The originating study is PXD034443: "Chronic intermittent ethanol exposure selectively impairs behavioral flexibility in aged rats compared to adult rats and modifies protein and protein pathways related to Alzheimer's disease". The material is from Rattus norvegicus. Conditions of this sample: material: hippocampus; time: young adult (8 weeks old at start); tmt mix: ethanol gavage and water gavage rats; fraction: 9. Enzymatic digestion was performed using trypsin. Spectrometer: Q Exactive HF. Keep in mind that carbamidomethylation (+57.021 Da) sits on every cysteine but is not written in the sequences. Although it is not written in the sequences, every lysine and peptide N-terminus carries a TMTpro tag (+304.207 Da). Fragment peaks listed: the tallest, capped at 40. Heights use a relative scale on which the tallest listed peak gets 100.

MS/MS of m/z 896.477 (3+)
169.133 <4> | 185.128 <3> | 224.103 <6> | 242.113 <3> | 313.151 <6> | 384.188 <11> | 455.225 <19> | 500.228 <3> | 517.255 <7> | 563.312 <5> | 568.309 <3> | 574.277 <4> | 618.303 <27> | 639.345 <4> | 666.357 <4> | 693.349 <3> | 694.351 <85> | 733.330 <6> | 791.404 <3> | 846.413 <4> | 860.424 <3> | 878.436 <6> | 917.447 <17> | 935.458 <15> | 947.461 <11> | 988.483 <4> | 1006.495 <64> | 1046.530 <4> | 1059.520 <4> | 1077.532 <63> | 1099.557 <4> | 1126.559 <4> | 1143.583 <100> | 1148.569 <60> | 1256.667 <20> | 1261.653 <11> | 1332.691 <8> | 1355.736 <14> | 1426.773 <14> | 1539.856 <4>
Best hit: NSGMPSGAAAIAVLPVTLDTPMNR, 99%
Modifications: only the fixed ones
Formula: C109[13C]7H196N30[15N]2O36S2
Share of listed intensity explained: 97%
Bonds covered: 18 of 23
Protein: Dihydropteridine reductase (Qdpr, P11348)
Observed mass: 2686.409 Da
Order taken from the database: N1-G3, P21-R24
Marked peaks: 517.255 y4; 618.303 y5; 733.330 y6; 846.413 y7; 947.461 y8; 1046.530 y9; 1143.583 y10; 1256.667 y11; 1355.736 y12; 1426.773 y13; 1539.856 y14; 563.312 b3; 694.351 b4; 791.404 b5; 878.436 b6; 935.458 b7; 1006.495 b8; 1077.532 b9; 1148.569 b10; 1261.653 b11; 1332.691 b12; 500.228 y4-NH3; 1126.559 y10-NH3; 860.424 b6-H2O; 917.447 b7-H2O; 988.483 b8-H2O; 1059.520 b9-H2O; 666.357 a4; 185.128 internal-AI; 224.103 internal-PSG-H2O; 242.113 internal-PSG; 313.151 internal-PSGA; 384.188 internal-PSGAA; 455.225 internal-PSGAAA